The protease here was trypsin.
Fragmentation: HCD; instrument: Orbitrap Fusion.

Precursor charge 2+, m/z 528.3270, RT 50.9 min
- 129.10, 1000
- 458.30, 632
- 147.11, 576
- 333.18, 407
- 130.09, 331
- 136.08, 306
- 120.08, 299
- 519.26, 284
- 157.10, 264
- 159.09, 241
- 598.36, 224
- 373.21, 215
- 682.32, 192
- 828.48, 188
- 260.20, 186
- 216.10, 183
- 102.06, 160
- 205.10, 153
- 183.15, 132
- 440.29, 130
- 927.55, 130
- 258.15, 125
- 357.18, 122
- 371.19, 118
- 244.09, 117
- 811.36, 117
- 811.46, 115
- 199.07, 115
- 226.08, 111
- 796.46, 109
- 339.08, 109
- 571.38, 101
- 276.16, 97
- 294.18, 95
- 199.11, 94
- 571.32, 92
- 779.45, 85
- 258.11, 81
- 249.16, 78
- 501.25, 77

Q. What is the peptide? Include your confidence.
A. KVQEIPTIK, almost certain, 99%

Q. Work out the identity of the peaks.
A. y(1)-H2O = 129.10 | y(4) = 458.30 | y(1) = 147.11 | y(1)-NH3 = 130.09 | b(5) = 598.36 | y(7) = 828.48 | y(2) = 260.20 | immonium E = 102.06 | y(4)-H2O = 440.29 | y(8) = 927.55 | VQE internal = 357.18 | QEI internal = 371.19 | y(7)-NH3 = 811.46 | b(7) = 796.46 | y(5) = 571.38
Probably mixed in: NEEYWGEK, 2+, precursor 527.73. Ions: b(2) = 244.09 | y(2) = 276.16 | y(3) = 333.18 | y(4) = 519.26 | y(5) = 682.32 | y(6) = 811.36